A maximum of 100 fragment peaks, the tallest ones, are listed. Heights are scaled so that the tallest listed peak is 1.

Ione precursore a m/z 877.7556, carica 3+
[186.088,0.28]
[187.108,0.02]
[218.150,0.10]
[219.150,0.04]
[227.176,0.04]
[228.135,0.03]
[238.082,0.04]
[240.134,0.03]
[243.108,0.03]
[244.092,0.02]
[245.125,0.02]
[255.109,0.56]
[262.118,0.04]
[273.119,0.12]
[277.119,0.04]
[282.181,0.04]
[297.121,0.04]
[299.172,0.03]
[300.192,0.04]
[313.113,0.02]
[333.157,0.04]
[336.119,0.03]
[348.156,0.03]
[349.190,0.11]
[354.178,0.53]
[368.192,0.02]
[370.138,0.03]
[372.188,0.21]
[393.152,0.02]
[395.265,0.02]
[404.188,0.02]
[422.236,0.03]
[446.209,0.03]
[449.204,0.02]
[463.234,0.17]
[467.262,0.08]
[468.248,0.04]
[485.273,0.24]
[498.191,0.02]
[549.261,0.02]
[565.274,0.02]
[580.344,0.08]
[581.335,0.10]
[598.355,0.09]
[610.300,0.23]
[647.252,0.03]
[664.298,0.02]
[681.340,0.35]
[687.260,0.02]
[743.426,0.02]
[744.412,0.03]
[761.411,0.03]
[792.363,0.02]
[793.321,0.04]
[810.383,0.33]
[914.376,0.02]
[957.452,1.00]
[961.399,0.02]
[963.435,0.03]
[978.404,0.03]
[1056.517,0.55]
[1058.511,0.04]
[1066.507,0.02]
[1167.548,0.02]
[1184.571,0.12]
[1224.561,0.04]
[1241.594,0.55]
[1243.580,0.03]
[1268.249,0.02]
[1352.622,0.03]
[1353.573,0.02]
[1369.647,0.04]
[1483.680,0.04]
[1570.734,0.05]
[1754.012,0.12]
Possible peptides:
1. NASVILYGDGASNQGQVFEAFNMAK | 99%
Mods: none
Formula: C115H175N31O38S
Monoisotopic mass: 2630.2435 Da
Precursor mass error: +0.6 ppm
Backbone bonds with an ion: 18 of 24
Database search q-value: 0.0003
From protein: Pyruvate dehydrogenase E1 component subunit alpha (BJF96_g4570, A0A2J8CZL4)
Protein positions: 205-229
Precursor neutral mass: 2630.245 Da
Order not shown by the fragments: N1-A2, G8-A11, S12-N13, A24-K25
Ions assigned: 218.150 [y2]; 349.190 [y3]; 463.234 [y4]; 610.300 [y5]; 681.340 [y6]; 810.383 [y7]; 957.452 [y8]; 1056.517 [y9]; 1184.571 [y10]; 1241.594 [y11]; 1369.647 [y12]; 1570.734 [y14]; 186.088 [b2]; 273.119 [b3]; 372.188 [b4]; 485.273 [b5]; 598.355 [b6]; 761.411 [b7]; 446.209 [y4-NH3]; 792.363 [y7-H2O]; 1167.548 [y10-NH3]; 1224.561 [y11-NH3]; 1352.622 [y12-NH3]; 255.109 [b3-H2O]; 354.178 [b4-H2O]; 467.262 [b5-H2O]; 468.248 [b5-NH3]; 580.344 [b6-H2O]; 581.335 [b6-NH3]; 245.125 [a3]; 187.108 [internal SV]; 227.176 [internal IL]; 228.135 [internal QV]; 243.108 [internal NQ]; 244.092 [internal DGA]; 262.118 [internal FN]; 277.119 [internal FE]; 282.181 [internal SVI-H2O]; 300.192 [internal SVI]; 333.157 [internal AFN]; 336.119 [internal YGD]; 348.156 [internal FEA]; 449.204 [internal LYGD]

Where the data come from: Organism of origin: Verticillium dahliae JR2. Digest: trypsin. The instrument was Q Exactive HF. Multiply charged fragments may be listed at their singly charged m/z, since the data were charge-deconvoluted.